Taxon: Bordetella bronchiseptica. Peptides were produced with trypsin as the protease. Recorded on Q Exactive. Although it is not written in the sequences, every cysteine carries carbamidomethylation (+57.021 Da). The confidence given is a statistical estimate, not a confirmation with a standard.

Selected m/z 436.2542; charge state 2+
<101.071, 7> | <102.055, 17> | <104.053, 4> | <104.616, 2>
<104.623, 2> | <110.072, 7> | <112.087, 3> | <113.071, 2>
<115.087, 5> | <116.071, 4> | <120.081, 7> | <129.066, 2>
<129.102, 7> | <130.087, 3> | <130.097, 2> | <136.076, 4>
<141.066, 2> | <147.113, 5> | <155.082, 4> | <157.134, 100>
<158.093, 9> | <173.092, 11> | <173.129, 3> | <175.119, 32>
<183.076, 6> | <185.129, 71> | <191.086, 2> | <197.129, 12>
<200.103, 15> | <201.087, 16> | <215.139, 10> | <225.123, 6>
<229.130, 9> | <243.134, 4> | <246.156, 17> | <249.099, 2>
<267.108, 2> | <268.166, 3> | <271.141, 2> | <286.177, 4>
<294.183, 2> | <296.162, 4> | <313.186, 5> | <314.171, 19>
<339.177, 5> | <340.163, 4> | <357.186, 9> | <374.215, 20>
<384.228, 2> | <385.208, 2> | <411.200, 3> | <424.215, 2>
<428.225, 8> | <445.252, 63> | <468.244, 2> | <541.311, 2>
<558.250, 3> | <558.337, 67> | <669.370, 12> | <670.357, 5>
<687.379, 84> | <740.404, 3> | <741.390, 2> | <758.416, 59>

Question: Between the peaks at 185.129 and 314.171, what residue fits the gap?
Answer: Observed 129.042, residue mass 129.043, matched to glutamate (E).

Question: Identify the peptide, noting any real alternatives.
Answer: LAELAQAR (almost certain, 99%)

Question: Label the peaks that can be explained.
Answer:
- y1, 175.119
- y2, 246.156
- y3, 374.215
- y4, 445.252
- y5, 558.337
- y6, 687.379
- y7, 758.416
- b2, 185.129
- b3, 314.171
- y1-NH3, 158.093
- y2-NH3, 229.130
- y3-NH3, 357.186
- y4-NH3, 428.225
- y5-NH3, 541.311
- y6-H2O, 669.370
- y6-NH3, 670.357
- y7-H2O, 740.404
- y7-NH3, 741.390
- b3-H2O, 296.162
- a2, 157.134
- a3, 286.177
- internal AE-CO, 173.092
- internal AE-H2O, 183.076
- internal AQ, 200.103
- internal AE, 201.087
- internal EL-CO, 215.139
- internal EL-H2O, 225.123
- internal EL, 243.134
- internal AQA, 271.141
- internal LAQ, 313.186
- internal AELA, 385.208
- Imm-Q, 101.071
- Imm-E, 102.055
- Imm-R-NH3, 112.087